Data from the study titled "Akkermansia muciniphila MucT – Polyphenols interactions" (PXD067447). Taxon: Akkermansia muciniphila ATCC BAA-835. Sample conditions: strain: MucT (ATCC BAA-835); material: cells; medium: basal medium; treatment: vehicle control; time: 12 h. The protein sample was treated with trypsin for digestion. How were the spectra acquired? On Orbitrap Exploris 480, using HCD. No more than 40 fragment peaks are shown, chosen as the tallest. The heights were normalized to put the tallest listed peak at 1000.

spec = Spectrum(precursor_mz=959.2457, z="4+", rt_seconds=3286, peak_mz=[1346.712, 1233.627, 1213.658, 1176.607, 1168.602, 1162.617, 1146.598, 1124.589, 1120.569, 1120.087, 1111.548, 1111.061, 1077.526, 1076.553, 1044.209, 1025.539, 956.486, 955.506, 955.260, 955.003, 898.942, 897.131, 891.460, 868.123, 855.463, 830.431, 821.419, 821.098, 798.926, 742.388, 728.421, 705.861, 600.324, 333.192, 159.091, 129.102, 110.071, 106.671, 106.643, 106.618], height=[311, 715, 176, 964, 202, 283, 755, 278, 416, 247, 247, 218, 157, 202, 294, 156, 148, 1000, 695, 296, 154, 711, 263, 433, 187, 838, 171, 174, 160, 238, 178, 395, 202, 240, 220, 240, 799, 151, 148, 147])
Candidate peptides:
1. VFNPDRRIPAEDWEALLESLHLSPSSLGLQ[Ammonia-loss]M[Oxidation]WK (25%)
Measured neutral mass: 3832.954 Da
Ion assignments:
- 333.192: y2+
- 705.861: b12++
- 898.942: b15++
- 1076.553: b18++
- 1176.607: b20++
- 830.431: b21+++
- 868.123: b22+++
- 897.131: b23+++
- 1044.209: b28+++
- 129.102: y1-H2O+
- 1168.602: y11-CH4SO+
- 1111.061: b19-H2O++
- 1111.548: b19-NH3++
- 110.071: imm(H)
- 159.091: imm(W)